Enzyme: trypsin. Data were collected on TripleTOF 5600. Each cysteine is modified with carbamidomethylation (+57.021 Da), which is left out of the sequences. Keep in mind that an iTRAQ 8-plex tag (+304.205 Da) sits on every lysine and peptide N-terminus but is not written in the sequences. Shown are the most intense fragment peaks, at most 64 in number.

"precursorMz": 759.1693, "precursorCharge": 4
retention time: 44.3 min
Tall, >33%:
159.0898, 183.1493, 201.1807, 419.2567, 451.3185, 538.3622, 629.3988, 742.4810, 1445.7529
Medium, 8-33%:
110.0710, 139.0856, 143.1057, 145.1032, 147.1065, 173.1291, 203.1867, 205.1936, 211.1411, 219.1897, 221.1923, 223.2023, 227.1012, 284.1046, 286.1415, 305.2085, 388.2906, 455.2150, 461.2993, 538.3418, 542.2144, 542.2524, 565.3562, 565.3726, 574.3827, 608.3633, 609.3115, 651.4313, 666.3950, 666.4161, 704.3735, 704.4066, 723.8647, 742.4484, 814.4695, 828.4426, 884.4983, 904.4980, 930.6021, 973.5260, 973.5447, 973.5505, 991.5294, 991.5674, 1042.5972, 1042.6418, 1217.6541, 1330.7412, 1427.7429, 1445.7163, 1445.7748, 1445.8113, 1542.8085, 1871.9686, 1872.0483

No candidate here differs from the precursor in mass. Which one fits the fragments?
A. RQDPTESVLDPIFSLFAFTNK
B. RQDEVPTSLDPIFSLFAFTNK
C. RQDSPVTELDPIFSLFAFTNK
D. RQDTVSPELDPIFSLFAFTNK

D: RQDTVSPELDPIFSLFAFTNK.

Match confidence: 0.99
Labelled peaks: y1 451.3185; y2 565.3562; y3 666.4161; y5 884.4983; y14 2+ 973.5260; b3 704.4066; b5 904.4980; b6 991.5294; b8 1217.6541; b9 1330.7412; b10 1445.7529; b11 1542.8085; b12 2+ 828.4426; b6-H2O 973.5447; b10-H2O 1427.7429; b14-H2O 1871.9686; internal PELD 455.2150